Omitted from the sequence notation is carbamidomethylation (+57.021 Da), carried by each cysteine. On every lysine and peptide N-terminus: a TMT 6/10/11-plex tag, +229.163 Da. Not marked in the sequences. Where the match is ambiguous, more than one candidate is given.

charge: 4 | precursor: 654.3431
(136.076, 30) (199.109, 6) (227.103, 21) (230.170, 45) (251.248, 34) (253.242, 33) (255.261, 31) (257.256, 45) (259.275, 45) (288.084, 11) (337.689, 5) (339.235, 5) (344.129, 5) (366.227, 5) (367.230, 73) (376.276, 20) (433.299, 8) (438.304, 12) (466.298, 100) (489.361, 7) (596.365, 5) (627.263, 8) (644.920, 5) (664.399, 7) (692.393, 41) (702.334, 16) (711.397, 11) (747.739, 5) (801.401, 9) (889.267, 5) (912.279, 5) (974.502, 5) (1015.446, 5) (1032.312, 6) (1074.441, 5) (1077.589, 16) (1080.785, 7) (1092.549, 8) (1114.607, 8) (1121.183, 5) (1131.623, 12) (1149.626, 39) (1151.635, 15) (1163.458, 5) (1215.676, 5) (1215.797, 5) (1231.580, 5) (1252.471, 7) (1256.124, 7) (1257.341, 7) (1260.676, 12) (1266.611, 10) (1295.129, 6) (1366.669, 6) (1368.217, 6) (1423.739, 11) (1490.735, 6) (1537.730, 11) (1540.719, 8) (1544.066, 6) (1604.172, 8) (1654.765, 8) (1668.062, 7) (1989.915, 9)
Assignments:
y1 +K	376.276
y2 +I	489.361
y7	1131.623
y8 +E	1260.676
y9 +Y	1423.739
b1 +H	367.230
b2 +V	466.298
b4 +PE	692.393
b8	1092.549
y7-NH3	1114.607
a1	339.235
a2	438.304
a4	664.399
internal DGD	288.084
internal PEIDGD	627.263
immonium Y	136.076
cleaved tag	230.170
Sequence: HVPEIDGDVYENEENRIK (confidence 99%)
Elemental formula: C108[13C]8H182N28[15N]2O38; Calculated mass: 2613.3440 Da; Bond coverage: 9 of 17; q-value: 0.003; Measured neutral mass: 2613.343 Da; Stretches of unproven order: P3-E4, I5-D8, N12-R16

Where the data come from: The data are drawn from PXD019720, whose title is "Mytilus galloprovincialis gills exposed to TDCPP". Sample organism: Mytilus galloprovincialis. Experimental condition: run type: fraction series; material: gills; mixed conditions: control, solvent control (acetone) and TDCPP 10 µg/L at 7 and 28 days; extract: high pH reversed-phase peptide fraction; fraction: fraction 2. Enzyme: trypsin. Which instrument? LTQ Orbitrap Elite.